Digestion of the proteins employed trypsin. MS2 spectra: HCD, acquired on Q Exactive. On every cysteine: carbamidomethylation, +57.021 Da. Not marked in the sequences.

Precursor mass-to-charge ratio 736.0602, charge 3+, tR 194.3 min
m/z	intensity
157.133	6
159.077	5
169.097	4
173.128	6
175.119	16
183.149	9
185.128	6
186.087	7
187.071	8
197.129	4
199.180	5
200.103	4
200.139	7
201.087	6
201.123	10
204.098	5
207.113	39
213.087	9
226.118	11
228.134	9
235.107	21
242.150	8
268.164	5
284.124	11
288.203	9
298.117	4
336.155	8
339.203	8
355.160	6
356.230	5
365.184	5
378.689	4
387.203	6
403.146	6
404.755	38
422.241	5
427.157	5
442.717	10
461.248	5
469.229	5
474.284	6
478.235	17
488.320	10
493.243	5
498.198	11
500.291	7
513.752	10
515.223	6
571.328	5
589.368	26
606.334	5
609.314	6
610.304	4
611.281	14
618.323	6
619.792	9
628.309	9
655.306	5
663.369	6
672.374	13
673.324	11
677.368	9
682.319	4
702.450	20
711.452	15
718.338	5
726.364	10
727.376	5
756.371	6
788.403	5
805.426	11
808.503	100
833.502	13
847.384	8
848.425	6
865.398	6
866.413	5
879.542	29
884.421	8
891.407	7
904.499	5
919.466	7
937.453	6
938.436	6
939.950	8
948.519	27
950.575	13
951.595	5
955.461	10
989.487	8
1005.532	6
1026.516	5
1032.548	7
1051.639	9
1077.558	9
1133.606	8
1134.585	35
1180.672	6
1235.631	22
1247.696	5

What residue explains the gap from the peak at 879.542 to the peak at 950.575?
Peak-to-peak difference 71.033; matches alanine (A), residue mass 71.037.

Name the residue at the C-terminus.
R = arginine.

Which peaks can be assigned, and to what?
175.119: y1, 711.452: y6, 356.230: y6++, 808.503: y7, 404.755: y7++, 879.542: y8, 950.575: y9, 1051.639: y10, 1180.672: y11, 515.223: b4, 628.309: b5, 756.371: b6, 884.421: b7, 955.461: b8, 1026.516: b9, 298.117: b2-NH3, 427.157: b3-NH3, 498.198: b4-NH3, 610.304: b5-H2O, 611.281: b5-NH3, 866.413: b7-H2O, 937.453: b8-H2O, 938.436: b8-NH3

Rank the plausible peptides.
QWEAIQQAAETAAPPVLLNR (prob. 0.99)

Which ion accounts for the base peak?
Peak at m/z 808.503, assigned y7: the last 7 residues (PPVLLNR), charge 1+.